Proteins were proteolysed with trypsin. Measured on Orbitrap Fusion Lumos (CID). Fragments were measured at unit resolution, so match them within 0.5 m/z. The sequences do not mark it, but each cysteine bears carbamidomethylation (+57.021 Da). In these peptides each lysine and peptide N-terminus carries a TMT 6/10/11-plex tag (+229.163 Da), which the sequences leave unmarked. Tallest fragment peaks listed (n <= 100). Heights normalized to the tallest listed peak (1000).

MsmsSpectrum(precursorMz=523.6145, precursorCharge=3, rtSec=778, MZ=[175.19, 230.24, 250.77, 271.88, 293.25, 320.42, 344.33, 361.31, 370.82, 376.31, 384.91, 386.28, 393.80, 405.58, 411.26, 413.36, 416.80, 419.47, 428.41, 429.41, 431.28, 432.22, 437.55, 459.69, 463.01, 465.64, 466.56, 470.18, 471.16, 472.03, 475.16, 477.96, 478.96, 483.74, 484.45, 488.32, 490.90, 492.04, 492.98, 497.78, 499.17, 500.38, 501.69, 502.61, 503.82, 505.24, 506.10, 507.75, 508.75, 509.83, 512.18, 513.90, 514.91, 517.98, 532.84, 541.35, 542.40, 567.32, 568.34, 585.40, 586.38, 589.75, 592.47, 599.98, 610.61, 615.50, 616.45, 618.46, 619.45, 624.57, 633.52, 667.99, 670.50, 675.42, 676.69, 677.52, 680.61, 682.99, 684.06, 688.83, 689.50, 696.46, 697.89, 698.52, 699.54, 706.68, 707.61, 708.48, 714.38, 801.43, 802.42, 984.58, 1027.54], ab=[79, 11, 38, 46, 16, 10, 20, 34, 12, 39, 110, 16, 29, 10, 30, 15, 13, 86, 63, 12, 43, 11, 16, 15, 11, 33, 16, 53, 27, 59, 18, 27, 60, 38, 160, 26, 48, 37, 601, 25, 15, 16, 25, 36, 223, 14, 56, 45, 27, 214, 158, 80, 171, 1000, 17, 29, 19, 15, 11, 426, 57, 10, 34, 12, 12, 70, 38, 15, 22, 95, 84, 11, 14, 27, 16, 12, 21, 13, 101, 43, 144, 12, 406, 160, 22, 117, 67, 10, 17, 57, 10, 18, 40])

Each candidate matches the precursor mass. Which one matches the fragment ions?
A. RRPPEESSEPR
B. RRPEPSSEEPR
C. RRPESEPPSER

C fits best. Ion matches (b and y): 14 for A, 12 for B and 22 for C.

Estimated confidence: confident
Explained peaks:
y1: 175.19
b4++: 384.91
b5-H2O++: 419.47
b5++: 428.41
y4-H2O: 470.18
y4: 488.32
b6++: 492.98
parent-H2O+++: 517.98
b7++: 541.35
y5: 585.40
y5 isotope: 586.38
y10++: 592.47
b9-H2O++: 624.57
b9++: 633.52
b10++: 697.89
y7: 801.43
y7 isotope: 802.42
y9: 1027.54